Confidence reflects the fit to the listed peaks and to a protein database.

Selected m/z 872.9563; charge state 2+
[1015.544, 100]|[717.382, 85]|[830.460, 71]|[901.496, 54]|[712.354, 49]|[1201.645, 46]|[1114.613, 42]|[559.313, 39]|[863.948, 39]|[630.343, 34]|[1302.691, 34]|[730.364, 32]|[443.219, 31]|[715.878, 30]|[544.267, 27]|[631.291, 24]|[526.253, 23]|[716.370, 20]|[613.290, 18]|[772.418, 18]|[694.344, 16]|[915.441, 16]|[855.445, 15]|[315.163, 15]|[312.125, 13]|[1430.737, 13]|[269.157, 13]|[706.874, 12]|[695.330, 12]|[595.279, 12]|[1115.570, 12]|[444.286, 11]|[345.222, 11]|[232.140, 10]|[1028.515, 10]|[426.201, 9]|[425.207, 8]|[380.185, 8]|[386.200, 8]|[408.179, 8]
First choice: GGSIQTSVNALSADVLGR (firm)
Mods: none
Formula: C72H125N23O27
Monoisotopic mass: 1743.9115 Da
Precursor error: -7.7 ppm
Intensity explained: 89%
Cleavages seen: 14 of 17
Precursor neutral mass: 1743.898 Da
Termini: one end was not made by the enzyme
Peak assignments: {"y2": 232.140, "y3": 345.222, "y4": 444.286, "y5": 559.313, "y6": 630.343, "y7": 717.382, "y8": 830.460, "y9": 901.496, "y10": 1015.544, "y11": 1114.613, "y12": 1201.645, "y13": 1302.691, "y14": 1430.737, "y14 2+": 715.878, "y15 2+": 772.418, "b4": 315.163, "b5": 443.219, "b6": 544.267, "b7": 631.291, "b8": 730.364, "b10": 915.441, "b11": 1028.515, "b12": 1115.570, "y14-H2O 2+": 706.874, "b5-H2O": 425.207, "b5-NH3": 426.201, "b6-H2O": 526.253, "b7-H2O": 613.290, "b8-H2O": 712.354, "precursor-H2O 2+": 863.948, "int GSIQ": 386.200}

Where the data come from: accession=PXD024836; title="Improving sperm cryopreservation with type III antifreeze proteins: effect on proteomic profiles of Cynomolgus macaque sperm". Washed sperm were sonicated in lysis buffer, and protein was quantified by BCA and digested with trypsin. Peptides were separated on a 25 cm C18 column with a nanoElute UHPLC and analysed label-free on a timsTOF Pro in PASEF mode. Experimental condition: organism: Macaca fascicularis; material: sperm. The digest was prepared with trypsin. Mass spectrometer used: timsTOF Pro.